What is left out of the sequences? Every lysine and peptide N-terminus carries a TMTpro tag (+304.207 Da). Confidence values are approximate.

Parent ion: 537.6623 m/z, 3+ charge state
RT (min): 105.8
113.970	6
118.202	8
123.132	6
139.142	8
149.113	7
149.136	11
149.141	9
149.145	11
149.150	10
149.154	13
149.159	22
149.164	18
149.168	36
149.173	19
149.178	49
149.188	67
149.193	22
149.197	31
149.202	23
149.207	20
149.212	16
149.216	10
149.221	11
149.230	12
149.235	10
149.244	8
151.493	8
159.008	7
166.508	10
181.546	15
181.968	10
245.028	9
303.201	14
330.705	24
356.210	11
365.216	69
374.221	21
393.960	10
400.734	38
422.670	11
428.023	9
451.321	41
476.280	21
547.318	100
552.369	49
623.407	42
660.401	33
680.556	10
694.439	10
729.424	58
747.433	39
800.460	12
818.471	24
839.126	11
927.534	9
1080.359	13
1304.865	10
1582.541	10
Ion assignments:
ion	m/z
y1 +K	451.321
y2 +T	552.369
y3 +A	623.407
y4 +A	694.439
b3 +GGG	476.280
b4 +A	547.318
b5 +L	660.401
b6 +S	747.433
b7 +A	818.471
y3-H2O²⁺	303.201
b6-H2O	729.424
b7-H2O	800.460
What it could be: {"GGGALSAVAATK": "confident"}
Calculated mass: 1609.9649 Da
Error: +0.1 ppm
Share of listed intensity explained: 36%
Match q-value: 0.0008
Order taken from the database: G1-G3

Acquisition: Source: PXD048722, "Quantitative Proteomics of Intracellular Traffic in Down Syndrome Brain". Sampled organism(s): Mus musculus. Recorded for this sample: strain: Ts65Dn x B6C3F1 offspring; material: cerebral cortex synaptic fraction; extract: Triton-insoluble synaptic fraction. Proteolysis: trypsin. For these measurements the instrument was Orbitrap Fusion.